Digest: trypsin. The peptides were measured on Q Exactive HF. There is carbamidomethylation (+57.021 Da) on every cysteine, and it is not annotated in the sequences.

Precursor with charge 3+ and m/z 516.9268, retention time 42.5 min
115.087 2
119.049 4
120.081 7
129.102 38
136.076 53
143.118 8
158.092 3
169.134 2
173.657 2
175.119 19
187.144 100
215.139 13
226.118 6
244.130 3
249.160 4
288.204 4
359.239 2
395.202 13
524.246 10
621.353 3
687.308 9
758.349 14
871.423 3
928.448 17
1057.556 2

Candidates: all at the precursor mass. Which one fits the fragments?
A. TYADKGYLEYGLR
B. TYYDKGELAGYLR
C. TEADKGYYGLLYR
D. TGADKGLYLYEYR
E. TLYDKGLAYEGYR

Candidate E: TLYDKGLAYEGYR. b and y ions with a match: 2 for A, 2 for B, 1 for C, 1 for D and 8 for E.

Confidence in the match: 99%
Marked peaks: 136.076 (imm. Y), 158.092 (y1-NH3), 175.119 (y1), 187.144 (a2), 215.139 (b2), 244.130 (internal DK), 395.202 (y3), 524.246 (y4), 687.308 (y5), 758.349 (y6), 871.423 (y7), 928.448 (y8)